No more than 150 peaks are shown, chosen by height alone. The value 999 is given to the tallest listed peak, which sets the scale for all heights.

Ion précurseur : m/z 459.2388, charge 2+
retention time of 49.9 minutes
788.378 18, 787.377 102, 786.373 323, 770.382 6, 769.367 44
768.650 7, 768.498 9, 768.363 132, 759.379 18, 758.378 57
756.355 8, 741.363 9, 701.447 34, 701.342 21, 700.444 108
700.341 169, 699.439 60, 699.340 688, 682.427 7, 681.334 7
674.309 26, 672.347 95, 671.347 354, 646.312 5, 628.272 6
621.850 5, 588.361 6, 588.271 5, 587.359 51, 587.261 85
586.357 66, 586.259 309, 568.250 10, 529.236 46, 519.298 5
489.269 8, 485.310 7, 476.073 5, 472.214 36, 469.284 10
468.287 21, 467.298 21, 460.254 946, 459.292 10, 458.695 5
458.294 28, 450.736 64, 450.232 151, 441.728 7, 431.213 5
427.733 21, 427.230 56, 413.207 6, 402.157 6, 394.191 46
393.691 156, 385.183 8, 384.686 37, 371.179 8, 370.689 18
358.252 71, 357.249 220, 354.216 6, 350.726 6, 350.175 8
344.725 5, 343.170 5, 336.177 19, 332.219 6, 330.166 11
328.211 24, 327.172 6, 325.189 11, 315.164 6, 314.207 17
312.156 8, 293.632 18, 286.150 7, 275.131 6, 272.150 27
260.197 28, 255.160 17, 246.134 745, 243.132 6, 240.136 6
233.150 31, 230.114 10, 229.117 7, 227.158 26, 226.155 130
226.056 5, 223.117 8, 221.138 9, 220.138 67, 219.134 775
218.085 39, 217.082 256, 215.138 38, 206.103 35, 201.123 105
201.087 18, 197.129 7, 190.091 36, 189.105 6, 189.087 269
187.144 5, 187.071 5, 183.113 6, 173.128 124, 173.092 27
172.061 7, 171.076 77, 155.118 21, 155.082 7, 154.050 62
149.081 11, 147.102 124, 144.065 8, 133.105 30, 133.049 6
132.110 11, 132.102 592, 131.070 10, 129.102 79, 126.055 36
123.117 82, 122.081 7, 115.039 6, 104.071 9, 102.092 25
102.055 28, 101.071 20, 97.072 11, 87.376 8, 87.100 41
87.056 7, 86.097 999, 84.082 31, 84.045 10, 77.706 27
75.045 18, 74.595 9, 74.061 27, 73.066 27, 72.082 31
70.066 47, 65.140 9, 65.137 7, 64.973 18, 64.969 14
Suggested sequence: REGEGGLSL
Match probability: 0.99
Monoisotopic mass: 916.4614 Da | Mass error: +1.8 ppm | Matched intensity: 54% | Cleavages seen: 7 of 8 | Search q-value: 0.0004 | Organism: Homo sapiens | Precursor neutral mass: 916.463 Da | Order not shown by the fragments: R1-E2
Annotated peaks: L/I immonium at 86.097, y2 at 219.134, b7 at 699.340, y1 at 132.102, a7 at 671.347, b8 at 786.373, b6 at 586.259, b7 isotope at 700.341, b8^2+ at 393.691, prec-H2O^2+ at 450.232, b8-H2O at 768.363, y2-H2O at 201.123, b8 isotope at 787.377, a7 isotope at 672.347, b6 isotope at 587.261, y2 isotope at 220.138, prec-H2O^2+ isotope at 450.736, a8 at 758.378, b5 at 529.236, b8^2+ isotope at 394.191, b8-H2O isotope at 769.367, L/I immonium isotope at 87.100, b8-H2O^2+ at 384.686, b4 at 472.214, y1 isotope at 133.105, E immonium at 102.055, b7 2nd isotope at 701.342, b6^2+ at 293.632, b8 2nd isotope at 788.378, a8 isotope at 759.379, y3-H2O at 314.207, E-H2O immonium at 84.045, b6-H2O at 568.250, y2 2nd isotope at 221.138, b7^2+ at 350.175, b2 at 286.150, b7-H2O at 681.334, internal-GGLS at 315.164, y3 at 332.219, internal-EG at 187.071, b3 at 343.170
Further peaks fit a co-eluting peptide: SELTQPKL [z=2] - b2 at 217.082, y2 at 260.197, b3 at 330.166, y3 at 357.249, b4 at 431.213, y4 at 485.310, y5 at 586.357, y6 at 699.439

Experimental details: The sample derives from Homo sapiens. Sample details: strain: HMy2.C1R transfected with HLA-B*40:02; material: B lymphoblastoid cells; extract: HLA class I-bound peptides (W6/32 immunoaffinity, acid elution). There was no protease digestion in this experiment. The peptide ions were fragmented by HCD; the mass spectrometer was Q Exactive.